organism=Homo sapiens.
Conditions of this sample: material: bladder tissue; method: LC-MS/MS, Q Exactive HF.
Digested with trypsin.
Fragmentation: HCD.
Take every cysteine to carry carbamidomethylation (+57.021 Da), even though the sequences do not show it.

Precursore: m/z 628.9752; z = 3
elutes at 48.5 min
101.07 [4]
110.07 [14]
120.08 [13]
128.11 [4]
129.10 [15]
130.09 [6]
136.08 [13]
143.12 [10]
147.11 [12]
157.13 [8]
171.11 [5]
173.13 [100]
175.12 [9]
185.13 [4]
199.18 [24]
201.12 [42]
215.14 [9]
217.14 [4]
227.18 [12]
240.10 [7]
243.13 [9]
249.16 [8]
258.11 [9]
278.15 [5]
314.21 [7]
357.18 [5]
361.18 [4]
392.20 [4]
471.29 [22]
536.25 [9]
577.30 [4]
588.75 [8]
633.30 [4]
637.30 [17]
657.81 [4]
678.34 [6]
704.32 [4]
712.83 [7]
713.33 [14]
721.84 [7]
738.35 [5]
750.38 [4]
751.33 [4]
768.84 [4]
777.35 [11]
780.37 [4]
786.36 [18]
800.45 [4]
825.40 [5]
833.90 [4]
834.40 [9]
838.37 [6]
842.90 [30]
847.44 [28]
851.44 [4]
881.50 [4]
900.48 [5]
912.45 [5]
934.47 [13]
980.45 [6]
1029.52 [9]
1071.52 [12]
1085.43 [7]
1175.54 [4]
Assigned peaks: y1 +K (147.11), y2 +M (278.15), y3 +N (392.20), y5 +GS (536.25), y6 +T (637.30), y7 +L (750.38), y8 +P (847.44), y9 +S (934.47), y10 +H (1071.52), y12(2+) +EN (657.81), y13(2+) +Q (721.84), y14(2+) +E (786.36), y15(2+) +L (842.90), b2 +SL (201.12), b3 +L (314.21), y1-H2O (129.10), y1-NH3 (130.09), y13-H2O(2+) (712.83), y13-NH3(2+) (713.33), y14-H2O(2+) (777.35), y15-H2O(2+) (833.90), y15-NH3(2+) (834.40), a2 (173.13), int LL-CO (199.18), int LT (215.14), int LL (227.18), int EQ-H2O (240.10), int LE (243.13), int EQ (258.11), Imm-Q (101.07), Imm-H (110.07)
Assignment: SLLEQENHSPLTGSNMK
Est. probability: 99%
Mods: none | Molecular formula: C78H129N23O29S | Theoretical neutral mass: 1883.9047 Da | Precursor mass error: -0.5 ppm | Bonds covered: 13 of 16 | Species: Homo sapiens